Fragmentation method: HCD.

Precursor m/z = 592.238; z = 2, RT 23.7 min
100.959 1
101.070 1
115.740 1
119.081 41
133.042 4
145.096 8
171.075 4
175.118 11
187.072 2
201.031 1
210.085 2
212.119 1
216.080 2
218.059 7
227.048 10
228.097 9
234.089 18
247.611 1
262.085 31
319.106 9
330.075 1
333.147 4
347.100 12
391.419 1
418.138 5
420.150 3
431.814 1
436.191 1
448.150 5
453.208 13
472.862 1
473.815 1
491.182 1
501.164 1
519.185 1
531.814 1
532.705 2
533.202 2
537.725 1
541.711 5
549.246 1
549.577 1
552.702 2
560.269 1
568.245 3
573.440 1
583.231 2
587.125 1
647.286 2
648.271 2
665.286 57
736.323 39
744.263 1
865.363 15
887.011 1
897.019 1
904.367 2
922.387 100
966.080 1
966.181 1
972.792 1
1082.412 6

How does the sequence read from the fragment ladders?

The precursor appears at m/z 592.238 with charge 2+; its neutral mass is 1182.461 Da.

y series from the C-terminal end, starting value H2O + H+ (19.018):
y1 175.118: +156.100 = R
y3 453.208: +278.090 = possibly D + Y, or F + M, or M + M(+15.99) (order not shown)
y5 665.286: +212.078 = possibly D + P (order not shown)
y6 736.323: +71.037 = A
y7 865.363: +129.040 = E
y8 922.387: +57.024 = G
y9 1082.412: +160.025 = C(+57.02)
Spacing between the final y ion and MH+: 101.06 = T

b ions: N-terminus first, starting mass one proton (1.007):
b2 262.085: +261.078 = possibly C(+57.02) + T, or M(+15.99) + N (order not shown)
b3 319.106: +57.021 = G
b4 448.150: +129.044 = E
b5 519.185: +71.035 = A

Partial sequence: TC[Carbamidomethyl]GEA(212.078 Da)(278.090 Da)R.

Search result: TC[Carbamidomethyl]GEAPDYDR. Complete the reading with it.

212.078 = PD (calculated 212.080)
278.090 = YD (calculated 278.090)
Calculated mass 1182.461 Da; observed 1182.461 Da.

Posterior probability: 0.99
Fragment matches: 922.387: y8, 665.286: y5, 736.323: y6, 262.085: b2, 234.089: a2, 865.363: y7, 453.208: y3, 347.100: internal C[Carbamidomethyl]GE, 175.118: y1, 319.106: b3, 218.059: internal C[Carbamidomethyl]G, 1082.412: y9, 448.150: b4, 541.711: y9 2+, 418.138: internal C[Carbamidomethyl]GEA, 133.042: imm. C(cam), 333.147: y5 2+, 420.150: a4, 533.202: y9-NH3 2+, 583.231: precursor-H2O 2+, 532.705: y9-H2O 2+, 187.072: internal GE, 519.185: b5